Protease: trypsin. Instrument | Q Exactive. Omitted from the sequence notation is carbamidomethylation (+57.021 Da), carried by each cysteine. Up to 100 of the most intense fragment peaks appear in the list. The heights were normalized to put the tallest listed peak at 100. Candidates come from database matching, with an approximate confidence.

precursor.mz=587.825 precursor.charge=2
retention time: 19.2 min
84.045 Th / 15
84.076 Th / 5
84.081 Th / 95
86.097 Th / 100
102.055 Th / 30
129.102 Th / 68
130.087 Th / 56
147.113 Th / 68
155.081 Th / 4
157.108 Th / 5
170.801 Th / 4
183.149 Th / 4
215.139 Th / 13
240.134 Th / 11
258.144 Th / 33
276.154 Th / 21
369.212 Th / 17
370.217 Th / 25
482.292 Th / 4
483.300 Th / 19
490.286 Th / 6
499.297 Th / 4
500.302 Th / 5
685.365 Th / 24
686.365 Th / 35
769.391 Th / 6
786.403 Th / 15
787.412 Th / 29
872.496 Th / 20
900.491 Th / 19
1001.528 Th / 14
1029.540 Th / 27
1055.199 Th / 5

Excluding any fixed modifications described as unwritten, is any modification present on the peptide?
Modifications to report: none.

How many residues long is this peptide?
A total of 10 residues.

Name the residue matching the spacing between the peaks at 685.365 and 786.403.
The gap is 101.038, which matches threonine (T), residue mass 101.048.

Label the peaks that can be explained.
y1+ (147.11), y2+ (276.15), y4+ (490.29), b4+ (499.30), b6+ (685.37), b7+ (786.40), y1-H2O+ (129.10), y1-NH3+ (130.09), y2-H2O+ (258.14), internal TL (215.14), immonium E-H2O (84.05), immonium K-NH3 (84.08), immonium L/I (86.10), immonium E (102.06)

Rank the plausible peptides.
  RTQLADTLEK 0.99

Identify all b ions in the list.
b4, b6 and b7.

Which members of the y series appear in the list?
y1, y2 and y4.

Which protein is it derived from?
Scol-GGT (A0A646QER6), residues 213 to 222; it is shared, with other genes numbering 1.